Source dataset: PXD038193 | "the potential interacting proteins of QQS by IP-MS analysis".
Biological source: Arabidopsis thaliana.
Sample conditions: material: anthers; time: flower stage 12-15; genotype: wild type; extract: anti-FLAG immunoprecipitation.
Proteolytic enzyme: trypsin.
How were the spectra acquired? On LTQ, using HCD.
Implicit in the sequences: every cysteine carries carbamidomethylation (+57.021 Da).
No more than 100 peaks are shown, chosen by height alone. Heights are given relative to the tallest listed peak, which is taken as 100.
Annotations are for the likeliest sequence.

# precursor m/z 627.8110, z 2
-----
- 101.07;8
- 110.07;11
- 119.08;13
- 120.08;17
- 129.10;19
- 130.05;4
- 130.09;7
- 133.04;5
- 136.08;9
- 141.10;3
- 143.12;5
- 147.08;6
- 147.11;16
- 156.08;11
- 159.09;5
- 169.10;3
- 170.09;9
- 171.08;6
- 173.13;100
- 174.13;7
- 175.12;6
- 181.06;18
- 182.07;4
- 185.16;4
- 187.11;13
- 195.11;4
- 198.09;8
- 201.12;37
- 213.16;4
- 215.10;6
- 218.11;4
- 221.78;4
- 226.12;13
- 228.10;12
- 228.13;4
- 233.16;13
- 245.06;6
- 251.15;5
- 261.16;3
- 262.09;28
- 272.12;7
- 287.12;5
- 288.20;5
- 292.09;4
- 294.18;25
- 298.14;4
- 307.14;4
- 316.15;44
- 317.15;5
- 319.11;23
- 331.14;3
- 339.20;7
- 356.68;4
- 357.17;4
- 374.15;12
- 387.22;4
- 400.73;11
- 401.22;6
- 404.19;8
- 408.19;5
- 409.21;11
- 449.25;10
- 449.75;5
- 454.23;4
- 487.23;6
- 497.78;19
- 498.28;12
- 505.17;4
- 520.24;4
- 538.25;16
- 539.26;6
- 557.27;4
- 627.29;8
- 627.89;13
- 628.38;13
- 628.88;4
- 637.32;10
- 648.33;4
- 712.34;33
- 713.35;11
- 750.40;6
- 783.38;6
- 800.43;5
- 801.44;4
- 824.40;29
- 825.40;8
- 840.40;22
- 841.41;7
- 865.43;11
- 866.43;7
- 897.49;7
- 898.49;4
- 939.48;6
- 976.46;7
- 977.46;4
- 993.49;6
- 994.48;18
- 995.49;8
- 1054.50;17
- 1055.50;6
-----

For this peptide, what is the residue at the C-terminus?
H, histidine.

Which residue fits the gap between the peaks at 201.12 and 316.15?
For a gap of 115.03, the match is aspartate (D), with residue mass 115.03.

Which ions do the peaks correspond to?
y1 +H 156.08, y2 +M 287.12, y3 +S 374.15, y4 +L 487.23, y6 +PQ 712.34, y6^2 356.68, y7 +A 783.38, y8 +G 840.40, y9 +V 939.48, y10 +D 1054.50, b2 +TV 201.12, b3 +D 316.15, b3-H2O 298.14, b5-H2O 454.23, a2 173.13, int(GAP) 226.12, int(VGA) 228.13, int(DVG) 272.12, int(PQL) 339.20, int(PQLSM) 557.27, imm. Q 101.07, imm. H 110.07, a2 13C 174.13, b3 13C 317.15, y6 13C 713.35, y8 13C 841.41, y10 13C 1055.50

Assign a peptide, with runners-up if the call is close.
TVDVGAPQLSMH 0.99

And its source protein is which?
Aspartyl aminopeptidase-like protein (Q8LF32), residues 430 to 441 (not unique: other genes encoding it, 1).

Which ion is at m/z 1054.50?
The identity of the m/z 1054.50 peak is y10: the last 10 residues (DVGAPQLSMH), charge 1+.

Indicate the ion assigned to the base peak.
Peak m/z 173.13 -> a2: the first 2 residues (TV), charge 1+, minus CO.

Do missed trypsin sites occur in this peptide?
Zero missed sites.